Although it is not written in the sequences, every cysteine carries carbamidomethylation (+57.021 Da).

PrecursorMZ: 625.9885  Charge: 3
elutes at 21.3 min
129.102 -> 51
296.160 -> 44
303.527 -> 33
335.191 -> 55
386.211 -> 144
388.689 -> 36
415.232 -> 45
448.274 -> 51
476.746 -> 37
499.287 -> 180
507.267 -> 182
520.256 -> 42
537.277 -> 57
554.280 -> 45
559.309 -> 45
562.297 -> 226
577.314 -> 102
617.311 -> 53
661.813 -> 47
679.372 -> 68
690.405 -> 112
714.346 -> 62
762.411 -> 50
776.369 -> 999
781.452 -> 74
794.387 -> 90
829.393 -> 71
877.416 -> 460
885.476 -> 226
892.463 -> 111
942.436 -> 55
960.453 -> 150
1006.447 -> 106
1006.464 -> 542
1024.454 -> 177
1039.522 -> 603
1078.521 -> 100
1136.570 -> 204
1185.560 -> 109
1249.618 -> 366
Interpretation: GAKLEPTTADDSLELTSK (90%)
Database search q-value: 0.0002 | Species: Chlamydomonas reinhardtii | Residues the ladder does not order: G1-E5, P6-T8, A9-D10, D11-S12, T16-K18
Peak labels:
129.102 -> 51 (y1-H2O)
296.160 -> 44 (?)
303.527 -> 33 (?)
335.191 -> 55 (y3)
386.211 -> 144 (?)
388.689 -> 36 (?)
415.232 -> 45 (?)
448.274 -> 51 (y4)
476.746 -> 37 (?)
499.287 -> 180 (b5)
507.267 -> 182 (?)
520.256 -> 42 (?)
537.277 -> 57 (?)
554.280 -> 45 (?)
559.309 -> 45 (y5-H2O)
562.297 -> 226 (?)
577.314 -> 102 (y5)
617.311 -> 53 (?)
661.813 -> 47 (?)
679.372 -> 68 (b7-H2O)
690.405 -> 112 (y6)
714.346 -> 62 (?)
762.411 -> 50 (?)
776.369 -> 999 (?)
781.452 -> 74 (?)
794.387 -> 90 (?)
829.393 -> 71 (?)
877.416 -> 460 (?)
885.476 -> 226 (?)
892.463 -> 111 (y8)
942.436 -> 55 (?)
960.453 -> 150 (?)
1006.447 -> 106 (?)
1006.464 -> 542 (?)
1024.454 -> 177 (?)
1039.522 -> 603 (?)
1078.521 -> 100 (y10)
1136.570 -> 204 (?)
1185.560 -> 109 (?)
1249.618 -> 366 (?)
Likely co-fragmented peptide: LLM[Oxidation]TPGDQGFR, 2+, precursor 625.81. Ions: 507.267 -> y4, 776.369 -> y7, 877.416 -> y8, 1024.454 -> y9

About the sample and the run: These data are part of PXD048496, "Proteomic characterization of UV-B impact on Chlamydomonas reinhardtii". Origin (species): Chlamydomonas reinhardtii. The sample: material: cells, membrane-enriched pellet; treatment: UV-B; time: 16 h; medium: High Salt Medium. Protease used: trypsin. For these measurements the instrument was Q Exactive HF.